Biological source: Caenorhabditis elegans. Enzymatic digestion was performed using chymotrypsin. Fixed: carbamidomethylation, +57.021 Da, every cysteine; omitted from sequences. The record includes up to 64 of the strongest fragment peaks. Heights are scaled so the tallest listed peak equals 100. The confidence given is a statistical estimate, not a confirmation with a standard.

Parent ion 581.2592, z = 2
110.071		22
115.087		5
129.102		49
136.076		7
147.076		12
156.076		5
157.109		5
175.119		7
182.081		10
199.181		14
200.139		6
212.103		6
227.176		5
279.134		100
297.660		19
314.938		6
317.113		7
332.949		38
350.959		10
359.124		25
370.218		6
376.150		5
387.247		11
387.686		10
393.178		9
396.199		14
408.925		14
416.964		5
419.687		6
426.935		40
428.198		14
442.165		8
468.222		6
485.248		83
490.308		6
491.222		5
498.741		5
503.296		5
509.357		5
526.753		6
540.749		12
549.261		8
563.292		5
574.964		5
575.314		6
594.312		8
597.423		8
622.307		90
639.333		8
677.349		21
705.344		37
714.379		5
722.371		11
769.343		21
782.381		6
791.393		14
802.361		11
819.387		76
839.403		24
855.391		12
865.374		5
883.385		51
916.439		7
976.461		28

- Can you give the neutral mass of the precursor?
  The m/z less the proton mass (1.00728), all multiplied by 2, is 1160.504 Da.

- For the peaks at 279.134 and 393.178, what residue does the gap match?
  It works out to 114.044, which fits asparagine (N) (residue mass 114.043).

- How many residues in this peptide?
  The peptide is 9 residues long.

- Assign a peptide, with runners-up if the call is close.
  RNVDHM(ox)NPY
Est. probability: 0.99

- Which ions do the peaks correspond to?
  279.134 (y2+), 622.307 (b5+), 485.248 (b4+), 819.387 (b7-CH4SO+), 883.385 (b7+), 705.344 (b6-CH4SO+), 110.071 (imm. H), 769.343 (b6+), 855.391 (a7+), 182.081 (y1+), 393.178 (y3+), 549.261 (precursor-CH4SO++), 594.312 (a5+), 916.439 (b8-CH4SO+), 136.076 (imm. Y), 468.222 (b4-NH3+), 370.218 (b3+), 865.374 (b7-H2O+), 376.150 (y3-NH3+)

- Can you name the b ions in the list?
  b3, b4, b5, b6 and b7.

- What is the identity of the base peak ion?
  m/z 279.134 is due to y2+, that is, the last 2 residues (PY), charge 1+.